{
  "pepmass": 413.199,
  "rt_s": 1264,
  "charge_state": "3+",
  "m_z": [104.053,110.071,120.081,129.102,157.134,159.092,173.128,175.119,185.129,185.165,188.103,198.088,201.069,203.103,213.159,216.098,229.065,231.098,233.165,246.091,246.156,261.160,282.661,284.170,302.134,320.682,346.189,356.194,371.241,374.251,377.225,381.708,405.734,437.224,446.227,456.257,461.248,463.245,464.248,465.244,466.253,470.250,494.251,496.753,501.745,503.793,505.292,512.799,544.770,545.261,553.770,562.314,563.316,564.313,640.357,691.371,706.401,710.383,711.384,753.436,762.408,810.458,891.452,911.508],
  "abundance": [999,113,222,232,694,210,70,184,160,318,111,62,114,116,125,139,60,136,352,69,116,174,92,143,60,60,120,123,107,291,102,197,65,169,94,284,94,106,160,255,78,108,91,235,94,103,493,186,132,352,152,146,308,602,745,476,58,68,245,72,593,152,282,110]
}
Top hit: MNTEAWMKAR [confident, 99%]
Modified residues: none
Chemical formula: C52H84N16O15S2
Calculated monoisotopic mass: 1236.5743 Da
Explained intensity: 40%
Cleavages seen: 9 of 9
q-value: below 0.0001
Source protein: Bifunctional purine biosynthesis protein PurH (purH, B2URE6)
Residues: 349-358
Neutral mass: 1236.575 Da
Stretches of unproven order: none
Fragment assignments: immonium M 104.053, immonium W 159.092, y1+ 175.119, b2-NH3+ 229.065, b2+ 246.091, y2+ 246.156, int(TEA) 302.134, y5++ 346.189, y3+ 374.251, y6++ 381.708, y7-H2O++ 437.224, y7++ 446.227, y8++ 496.753, y4+ 505.292, y9-H2O++ 544.770, y9-NH3++ 545.261, y9++ 553.770, y5+ 691.371, y6+ 762.408, y7+ 891.452

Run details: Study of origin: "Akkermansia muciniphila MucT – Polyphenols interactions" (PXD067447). The sample derives from Akkermansia muciniphila ATCC BAA-835. Proteins were cut into peptides with trypsin. Fragmentation: HCD; instrument: Orbitrap Exploris 480.